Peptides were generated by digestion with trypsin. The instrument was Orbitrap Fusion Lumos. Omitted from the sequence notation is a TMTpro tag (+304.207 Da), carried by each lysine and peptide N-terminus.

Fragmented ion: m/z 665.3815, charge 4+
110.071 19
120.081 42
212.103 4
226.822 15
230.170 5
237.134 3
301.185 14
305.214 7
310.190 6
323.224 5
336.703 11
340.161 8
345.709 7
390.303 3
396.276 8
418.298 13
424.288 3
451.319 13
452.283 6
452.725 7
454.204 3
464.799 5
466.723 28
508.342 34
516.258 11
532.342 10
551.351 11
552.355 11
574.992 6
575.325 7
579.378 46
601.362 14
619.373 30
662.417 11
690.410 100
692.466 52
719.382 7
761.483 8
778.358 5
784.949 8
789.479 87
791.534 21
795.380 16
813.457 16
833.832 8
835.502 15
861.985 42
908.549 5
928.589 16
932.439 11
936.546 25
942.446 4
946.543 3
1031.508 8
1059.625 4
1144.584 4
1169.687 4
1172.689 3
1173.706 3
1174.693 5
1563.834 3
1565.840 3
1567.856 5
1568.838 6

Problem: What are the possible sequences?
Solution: LNSAVFPGGQGGPLMHVIAGK (99%)

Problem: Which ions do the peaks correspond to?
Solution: 451.319 = y1+ +K | 508.342 = y2+ +G | 579.378 = y3+ +A | 692.466 = y4+ +I | 791.534 = y5+ +V | 928.589 = y6+ +H | 464.799 = y6++ | 1059.625 = y7+ +M | 784.949 = y13++ | 813.457 = y14++ +G | 861.985 = y15++ +P | 574.992 = y15+++ | 418.298 = b1+ +L | 532.342 = b2+ +N | 619.373 = b3+ +S | 690.410 = b4+ +A | 789.479 = b5+ +V | 936.546 = b6+ +F | 601.362 = b3-H2O+ | 390.303 = a1+ | 662.417 = a4+ | 761.483 = a5+ | 908.549 = a6+ | 212.103 = PGG internal | 237.134 = HV internal | 340.161 = PGGQ internal | 454.204 = PGGQGG internal | 110.071 = immonium H | 120.081 = immonium F | 305.214 = whole tag | 575.325 = y15+++ isotope